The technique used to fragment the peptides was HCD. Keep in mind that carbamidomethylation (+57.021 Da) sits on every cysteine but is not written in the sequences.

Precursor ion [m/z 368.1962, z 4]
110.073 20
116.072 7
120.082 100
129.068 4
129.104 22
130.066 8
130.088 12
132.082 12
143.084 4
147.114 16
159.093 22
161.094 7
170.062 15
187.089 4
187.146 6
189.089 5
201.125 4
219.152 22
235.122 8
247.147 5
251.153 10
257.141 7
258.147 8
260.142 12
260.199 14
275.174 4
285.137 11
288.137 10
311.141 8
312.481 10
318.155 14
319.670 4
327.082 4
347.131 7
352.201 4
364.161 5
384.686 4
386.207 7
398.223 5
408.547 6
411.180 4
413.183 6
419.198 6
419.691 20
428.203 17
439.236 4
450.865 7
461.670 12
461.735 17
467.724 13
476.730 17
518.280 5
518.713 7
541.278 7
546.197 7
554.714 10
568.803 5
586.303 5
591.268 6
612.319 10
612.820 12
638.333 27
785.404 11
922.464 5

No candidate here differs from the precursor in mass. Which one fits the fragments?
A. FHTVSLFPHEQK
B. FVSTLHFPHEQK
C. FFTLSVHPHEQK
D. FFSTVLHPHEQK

B, sequence FVSTLHFPHEQK. b and y ions matched: 7 for A, 13 for B, 5 for C and 5 for D.

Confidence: 0.99
Explained peaks: {"110.073": "immonium H", "120.082": "immonium F", "129.104": "y1-H2O", "130.088": "y1-NH3", "147.114": "y1", "161.094": "ST-CO internal", "189.089": "ST internal", "219.152": "a2", "235.122": "PH internal", "247.147": "b2", "251.153": "LH internal", "257.141": "HF-CO internal", "258.147": "y2-NH3", "275.174": "y2", "285.137": "HF internal", "319.670": "y5++", "352.201": "TLH internal", "386.207": "y3-H2O", "398.223": "LHF internal", "408.547": "y10+++", "439.236": "STLH internal", "461.735": "y7++", "518.280": "y8++", "541.278": "y4", "568.803": "y9++", "612.319": "y10++", "612.820": "y10++ 13C", "638.333": "y5", "785.404": "y6", "922.464": "y7"}